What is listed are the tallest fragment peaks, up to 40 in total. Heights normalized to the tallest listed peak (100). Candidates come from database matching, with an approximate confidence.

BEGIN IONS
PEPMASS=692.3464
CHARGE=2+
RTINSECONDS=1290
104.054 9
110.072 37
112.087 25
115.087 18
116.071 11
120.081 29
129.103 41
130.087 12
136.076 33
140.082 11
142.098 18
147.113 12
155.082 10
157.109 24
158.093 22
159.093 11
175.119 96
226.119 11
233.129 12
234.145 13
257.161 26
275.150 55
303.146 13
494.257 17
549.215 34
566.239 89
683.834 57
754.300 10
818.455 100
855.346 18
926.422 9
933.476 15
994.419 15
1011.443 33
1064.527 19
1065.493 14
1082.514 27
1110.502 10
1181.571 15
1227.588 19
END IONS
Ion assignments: 175.119 -> y1 +R, 818.455 -> y8, 933.476 -> y9 +D, 1064.527 -> y10 +M, 1227.588 -> y11 +Y, 566.239 -> b4, 754.300 -> b6 +GM, 855.346 -> b7 +T, 1011.443 -> b9 +VG, 1110.502 -> b10 +V, 157.109 -> y1-18, 158.093 -> y1-17, 257.161 -> y2-17, 303.146 -> b2-17, 549.215 -> b4-17, 994.419 -> b9-17, 1082.514 -> a10, 683.834 -> p-17(2+), 104.054 -> immonium M, 112.087 -> immonium R-17, 136.076 -> immonium Y
Matches:
  RYMDGMTVGVVR (prob. 99%)
Modified residues: none
Calculated monoisotopic mass: 1382.6799 Da
Error: -1.2 ppm
Bond coverage: 9 of 11
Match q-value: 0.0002
Measured neutral mass: 1382.678 Da

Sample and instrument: Origin (species): Homo sapiens. Enzyme used for proteolysis: trypsin. Run on Q Exactive, fragmented with HCD.